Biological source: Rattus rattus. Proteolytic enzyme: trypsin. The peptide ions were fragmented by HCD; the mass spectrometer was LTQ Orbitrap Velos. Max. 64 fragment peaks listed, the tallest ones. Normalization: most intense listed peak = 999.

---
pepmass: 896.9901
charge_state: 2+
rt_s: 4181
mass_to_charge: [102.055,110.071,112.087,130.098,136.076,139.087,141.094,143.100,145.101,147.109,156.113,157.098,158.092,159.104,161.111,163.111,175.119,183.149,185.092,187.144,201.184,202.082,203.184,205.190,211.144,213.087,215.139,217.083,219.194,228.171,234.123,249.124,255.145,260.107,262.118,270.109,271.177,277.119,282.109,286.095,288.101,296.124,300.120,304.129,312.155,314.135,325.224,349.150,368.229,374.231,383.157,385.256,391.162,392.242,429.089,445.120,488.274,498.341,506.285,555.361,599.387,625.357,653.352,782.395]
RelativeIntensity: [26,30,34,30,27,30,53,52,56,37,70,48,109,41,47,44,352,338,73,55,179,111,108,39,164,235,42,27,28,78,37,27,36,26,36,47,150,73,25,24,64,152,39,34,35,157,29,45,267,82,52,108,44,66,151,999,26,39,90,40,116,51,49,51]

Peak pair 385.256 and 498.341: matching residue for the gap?
The gap is 113.085, which matches leucine or isoleucine (L/I), residue mass 113.084.

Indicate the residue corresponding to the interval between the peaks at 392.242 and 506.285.
The two peaks differ by 114.043; this matches asparagine (N), residue mass 114.043.

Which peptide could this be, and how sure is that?
1) [iTRAQ8plex]-SNFELSPDTLPLR 0.99

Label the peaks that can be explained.
102.06 (Imm-E); 112.09 (Imm-R-NH3); 158.09 (y1-NH3+); 175.12 (y1+); 271.18 (y2-NH3+); 282.11 (internal SPD-H2O); 296.12 (internal PDT-H2O); 300.12 (internal SPD); 314.14 (internal PDT); 368.23 (y3-NH3+); 385.26 (y3+); 391.16 (internal NFE); 392.24 (b1+); 488.27 (b2-H2O+); 498.34 (y4+); 506.29 (b2+); 599.39 (y5+); 625.36 (a3+); 653.35 (b3+); 782.40 (b4+)

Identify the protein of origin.
[histone-H3]-N(6),N(6)-dimethyl-L-lysine(4) FAD-dependent demethylase (Kdm1b, D3ZP89, Rattus norvegicus), residues 12 to 24.

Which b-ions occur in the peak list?
b1, b2, b3 and b4.

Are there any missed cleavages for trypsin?
None present.

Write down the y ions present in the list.
y1, y3, y4 and y5.